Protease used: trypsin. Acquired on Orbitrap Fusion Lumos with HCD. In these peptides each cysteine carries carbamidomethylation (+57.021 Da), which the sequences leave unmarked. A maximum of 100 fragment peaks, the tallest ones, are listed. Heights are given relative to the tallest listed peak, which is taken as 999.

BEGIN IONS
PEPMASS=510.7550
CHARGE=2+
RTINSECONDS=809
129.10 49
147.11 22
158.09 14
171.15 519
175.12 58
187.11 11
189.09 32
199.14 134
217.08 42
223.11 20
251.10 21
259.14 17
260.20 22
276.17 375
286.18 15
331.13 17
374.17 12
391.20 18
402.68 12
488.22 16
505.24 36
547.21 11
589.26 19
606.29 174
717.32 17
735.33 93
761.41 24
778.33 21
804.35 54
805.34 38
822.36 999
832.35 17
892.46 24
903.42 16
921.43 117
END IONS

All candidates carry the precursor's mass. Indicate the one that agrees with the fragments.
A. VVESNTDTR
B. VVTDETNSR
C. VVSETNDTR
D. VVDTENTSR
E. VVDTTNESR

VVSETNDTR, listed as C. Matched b and y ions per candidate: 7 for A, 5 for B, 10 for C, 5 for D and 7 for E.

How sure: probable, 90%
What each peak is:
| m/z | ion |
|---|---|
| 822.36 | y7 |
| 171.15 | a2 |
| 276.17 | y2 |
| 606.29 | y5 |
| 199.14 | b2 |
| 921.43 | y8 |
| 735.33 | y6 |
| 175.12 | y1 |
| 804.35 | y7-H2O |
| 217.08 | internal-SE |
| 805.34 | y7-NH3 |
| 505.24 | y4 |
| 189.09 | internal-SE-CO |
| 589.26 | y5-NH3 |
| 391.20 | y3 |
| 259.14 | y2-NH3 |
| 717.32 | y6-H2O |
| 331.13 | internal-TND |
| 488.22 | y4-NH3 |
| 903.42 | y8-H2O |
| 286.18 | b3 |
| 158.09 | y1-NH3 |
| 402.68 | y7-H2O++ |
| 374.17 | y3-NH3 |
| 187.11 | internal-VS |